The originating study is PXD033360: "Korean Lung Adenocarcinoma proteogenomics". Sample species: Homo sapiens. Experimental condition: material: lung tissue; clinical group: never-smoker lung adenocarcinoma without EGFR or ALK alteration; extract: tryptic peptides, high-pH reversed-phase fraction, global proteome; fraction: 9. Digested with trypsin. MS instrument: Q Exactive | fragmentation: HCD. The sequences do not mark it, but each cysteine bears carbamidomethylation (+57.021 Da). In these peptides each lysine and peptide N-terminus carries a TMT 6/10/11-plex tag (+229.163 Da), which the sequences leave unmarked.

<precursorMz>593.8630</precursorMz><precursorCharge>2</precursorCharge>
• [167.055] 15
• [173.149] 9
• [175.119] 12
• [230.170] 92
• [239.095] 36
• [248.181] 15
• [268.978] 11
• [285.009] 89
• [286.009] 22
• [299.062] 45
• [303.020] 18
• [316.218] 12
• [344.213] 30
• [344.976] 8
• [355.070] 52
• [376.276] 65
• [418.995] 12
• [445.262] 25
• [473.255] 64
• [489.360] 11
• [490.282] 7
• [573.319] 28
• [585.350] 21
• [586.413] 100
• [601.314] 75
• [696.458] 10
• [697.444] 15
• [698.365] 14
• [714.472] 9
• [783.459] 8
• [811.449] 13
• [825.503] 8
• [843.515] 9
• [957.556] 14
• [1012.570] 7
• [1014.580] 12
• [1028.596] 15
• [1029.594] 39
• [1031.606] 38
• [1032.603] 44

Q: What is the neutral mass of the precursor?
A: Using (m/z − 1.00728) × 2, the mass is 1185.711 Da.

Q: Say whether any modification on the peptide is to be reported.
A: No.

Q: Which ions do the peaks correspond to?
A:
376.276: y1+ +K
489.360: y2+ +L
586.413: y3+ +P
714.472: y4+ +Q
473.255: b3+ +AGD
601.314: b4+ +Q
698.365: b5+ +P
811.449: b6+ +L
696.458: y4-H2O+
697.444: y4-NH3+
445.262: a3+
573.319: a4+
783.459: a6+
585.350: precursor-NH3++
230.170: whole tag

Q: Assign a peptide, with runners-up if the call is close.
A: AGDQPLK (confidence 0.90)

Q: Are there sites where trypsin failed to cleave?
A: The peptide contains none.

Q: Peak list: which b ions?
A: b3, b4, b5 and b6.

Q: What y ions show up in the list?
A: y1, y2, y3 and y4.

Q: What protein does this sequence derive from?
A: Diphthine methyltransferase (DPH7, Q9BTV6), residues 157 to 163.